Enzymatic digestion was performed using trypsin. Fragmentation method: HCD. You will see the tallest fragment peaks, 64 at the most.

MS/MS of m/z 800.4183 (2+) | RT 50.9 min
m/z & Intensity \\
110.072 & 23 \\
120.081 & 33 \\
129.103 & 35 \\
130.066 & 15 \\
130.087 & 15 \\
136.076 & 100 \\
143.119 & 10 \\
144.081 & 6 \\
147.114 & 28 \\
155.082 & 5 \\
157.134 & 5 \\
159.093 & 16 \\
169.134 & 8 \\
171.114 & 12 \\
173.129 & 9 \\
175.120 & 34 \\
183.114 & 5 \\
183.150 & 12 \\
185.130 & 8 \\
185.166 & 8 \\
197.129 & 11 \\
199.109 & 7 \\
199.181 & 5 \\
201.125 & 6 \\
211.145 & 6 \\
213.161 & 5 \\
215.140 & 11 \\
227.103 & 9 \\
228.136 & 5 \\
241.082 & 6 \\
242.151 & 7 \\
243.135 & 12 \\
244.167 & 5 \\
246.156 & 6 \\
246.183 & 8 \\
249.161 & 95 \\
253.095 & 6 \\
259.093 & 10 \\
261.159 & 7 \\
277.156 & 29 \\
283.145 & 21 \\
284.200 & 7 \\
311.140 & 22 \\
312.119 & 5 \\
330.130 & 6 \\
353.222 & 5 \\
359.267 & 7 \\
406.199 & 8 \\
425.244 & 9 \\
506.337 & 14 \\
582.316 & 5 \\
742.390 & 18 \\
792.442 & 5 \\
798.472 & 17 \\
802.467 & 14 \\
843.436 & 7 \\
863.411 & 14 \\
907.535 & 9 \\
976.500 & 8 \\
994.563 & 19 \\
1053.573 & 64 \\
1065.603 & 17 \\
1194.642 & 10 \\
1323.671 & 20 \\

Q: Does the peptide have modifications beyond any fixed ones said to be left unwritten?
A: No, none.

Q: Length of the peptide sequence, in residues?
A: Its length is 14 residues.

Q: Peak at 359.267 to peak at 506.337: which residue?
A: They sit 147.070 apart, and that matches phenylalanine (F) (residue mass 147.068).

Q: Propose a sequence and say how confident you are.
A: YIEEASSSNIFLVK
Confidence: very high

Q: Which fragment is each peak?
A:
  120.081 imm F
  129.103 y(1)-H2O
  130.087 y(1)-NH3
  136.076 imm Y
  147.114 y(1)
  185.166 internal LV-CO
  213.161 internal LV
  215.140 internal IE-CO
  228.136 internal NI
  241.082 internal EE-H2O
  243.135 internal IE
  246.183 y(2)
  249.161 a(2)
  259.093 internal EE
  261.159 internal IF
  277.156 b(2)
  312.119 internal EEA-H2O
  330.130 internal EEA
  359.267 y(3)
  406.199 b(3)
  506.337 y(4)
  907.535 y(8)
  994.563 y(9)
  1065.603 y(10)
  1194.642 y(11)

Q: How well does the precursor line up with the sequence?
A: Referenced to the computed m/z of 800.4169, the error is +1.8 ppm.